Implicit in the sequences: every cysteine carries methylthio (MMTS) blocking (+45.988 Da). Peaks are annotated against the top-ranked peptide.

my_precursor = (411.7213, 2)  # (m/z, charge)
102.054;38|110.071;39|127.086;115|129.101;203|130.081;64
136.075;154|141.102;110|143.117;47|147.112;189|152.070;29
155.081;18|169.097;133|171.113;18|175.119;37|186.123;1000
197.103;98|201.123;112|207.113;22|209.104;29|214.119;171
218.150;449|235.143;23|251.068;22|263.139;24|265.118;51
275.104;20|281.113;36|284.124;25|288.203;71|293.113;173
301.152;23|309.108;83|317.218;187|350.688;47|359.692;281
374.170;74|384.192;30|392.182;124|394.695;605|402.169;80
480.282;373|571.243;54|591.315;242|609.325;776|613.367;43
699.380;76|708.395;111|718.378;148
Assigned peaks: y(1) (147.112) | y(2) (218.150) | y(3) (317.218) | y(4) (480.282) | y(5) (609.325) | y(6) (708.395) | b(2) (214.119) | y(1)-H2O (129.101) | y(2)-NH3 (201.123) | y(5)-H2O (591.315) | a(2) (186.123) | VA-CO internal (143.117) | VA internal (171.113) | YV-CO internal (235.143) | YV internal (263.139) | EY-CO internal (265.118) | EY-H2O internal (275.104) | EY internal (293.113) | VEY-H2O internal (374.170) | VEY internal (392.182) | imm E (102.054) | imm Y (136.075)
Possible sequences:
1. NVEYVAK (prob. 0.99)
Mass error: -0.3 ppm | Backbone bonds with an ion: 6 of 6 | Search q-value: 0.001 | Measured neutral mass: 821.428 Da | Stretches of unproven order: none

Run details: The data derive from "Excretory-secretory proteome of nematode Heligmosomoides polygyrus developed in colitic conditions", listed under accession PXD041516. The specimen is from Heligmosomoides polygyrus bakeri. Digestion enzyme: trypsin. Instrument of acquisition: LTQ Orbitrap Elite.